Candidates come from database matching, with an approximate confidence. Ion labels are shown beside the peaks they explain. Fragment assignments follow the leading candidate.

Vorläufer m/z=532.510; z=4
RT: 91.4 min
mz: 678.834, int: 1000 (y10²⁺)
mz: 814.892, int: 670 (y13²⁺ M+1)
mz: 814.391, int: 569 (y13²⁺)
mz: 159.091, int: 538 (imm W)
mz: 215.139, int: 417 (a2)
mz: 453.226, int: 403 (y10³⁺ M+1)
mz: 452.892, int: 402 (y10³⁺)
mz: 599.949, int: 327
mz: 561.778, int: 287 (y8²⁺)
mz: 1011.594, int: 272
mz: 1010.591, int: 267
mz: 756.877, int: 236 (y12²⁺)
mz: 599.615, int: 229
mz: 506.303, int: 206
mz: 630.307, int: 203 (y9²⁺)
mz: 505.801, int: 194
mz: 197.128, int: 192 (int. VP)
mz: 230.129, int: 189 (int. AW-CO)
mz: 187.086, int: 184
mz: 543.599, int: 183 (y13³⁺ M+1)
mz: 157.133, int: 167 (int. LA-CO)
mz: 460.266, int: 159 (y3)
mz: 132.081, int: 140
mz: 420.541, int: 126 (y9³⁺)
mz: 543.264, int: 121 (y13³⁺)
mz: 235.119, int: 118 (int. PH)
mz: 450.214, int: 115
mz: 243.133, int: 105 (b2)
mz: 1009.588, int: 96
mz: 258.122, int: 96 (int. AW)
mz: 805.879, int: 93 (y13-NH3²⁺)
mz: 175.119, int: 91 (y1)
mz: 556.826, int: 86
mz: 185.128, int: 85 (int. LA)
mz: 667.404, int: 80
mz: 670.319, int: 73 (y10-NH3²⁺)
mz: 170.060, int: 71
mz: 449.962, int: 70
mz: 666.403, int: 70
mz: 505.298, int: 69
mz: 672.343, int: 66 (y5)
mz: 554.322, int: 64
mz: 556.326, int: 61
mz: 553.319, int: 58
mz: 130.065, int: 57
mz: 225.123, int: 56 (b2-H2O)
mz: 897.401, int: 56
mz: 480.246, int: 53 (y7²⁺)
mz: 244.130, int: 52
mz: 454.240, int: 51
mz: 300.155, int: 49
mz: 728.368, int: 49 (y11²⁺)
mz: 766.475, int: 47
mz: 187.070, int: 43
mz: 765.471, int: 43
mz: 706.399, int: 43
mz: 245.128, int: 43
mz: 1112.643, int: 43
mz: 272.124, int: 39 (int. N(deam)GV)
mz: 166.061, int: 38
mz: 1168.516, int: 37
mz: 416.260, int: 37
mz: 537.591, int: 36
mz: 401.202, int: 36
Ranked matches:
#1 ELAWN(deam)GVPHYMRPDVWR - near certain, 99%
Bond coverage: 11 of 16 | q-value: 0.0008 | Protein: (thale cress) hypothetical protein (At2g30710, A0A178VNP5) | Residues the ladder does not order: E1-L2, A3-W4, M11-R12, P13-D14, V15-W16

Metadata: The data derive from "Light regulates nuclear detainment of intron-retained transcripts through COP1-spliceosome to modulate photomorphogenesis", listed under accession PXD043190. This sample is of Arabidopsis thaliana origin. Experimental condition: genotype: DCS3 overexpression (HA tag); treatment: immunoprecipitation bait DCS3 (HA tag). Proteins were cut into peptides with trypsin. Tandem mass spectra were obtained on Orbitrap Fusion by means of HCD fragmentation.